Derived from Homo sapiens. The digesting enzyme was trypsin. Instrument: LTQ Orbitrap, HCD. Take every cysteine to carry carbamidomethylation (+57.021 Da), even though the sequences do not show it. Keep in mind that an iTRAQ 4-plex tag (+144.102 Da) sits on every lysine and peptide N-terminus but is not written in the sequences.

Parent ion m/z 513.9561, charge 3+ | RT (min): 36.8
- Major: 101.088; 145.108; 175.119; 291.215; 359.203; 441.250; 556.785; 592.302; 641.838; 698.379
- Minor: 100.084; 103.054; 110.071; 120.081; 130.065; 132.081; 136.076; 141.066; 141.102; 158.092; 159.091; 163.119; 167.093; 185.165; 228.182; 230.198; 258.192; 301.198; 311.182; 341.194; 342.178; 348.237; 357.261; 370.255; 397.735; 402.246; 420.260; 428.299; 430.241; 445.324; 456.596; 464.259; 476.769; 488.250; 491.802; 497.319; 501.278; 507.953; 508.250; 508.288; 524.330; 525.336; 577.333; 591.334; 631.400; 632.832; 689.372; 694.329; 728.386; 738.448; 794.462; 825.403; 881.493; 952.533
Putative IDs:
1. IVACASYKPSR	almost certain
PTMs: only the fixed ones | Elemental formula: C62[13C]6H114N18[15N]2O18S | Calculated monoisotopic mass: 1538.8483 Da | Precursor error: -1.2 ppm | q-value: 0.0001 | Protein match: Complement C5 (C5, P01031) | Location: 1402-1412 | Species: Homo sapiens
Identified fragments: immonium Y 136.076; whole tag 145.108; y1-NH3 158.092; y1 175.119; a1 230.198; b1 258.192; y3-H2O 341.194; y3-NH3 342.178; b2 357.261; y3 359.203; int. KP 370.255; y5^2 397.735; b3 428.299; y6^2 441.250; y7^2 476.769; parent-H2O^3 507.953; parent-H2O^3+i 508.288; y8^2 556.785; b8^2 591.334; y9^2 592.302; y4 631.400; y10-H2O^2 632.832; y10^2 641.838; b6-H2O 728.386; y5 794.462; y6 881.493; y7 952.533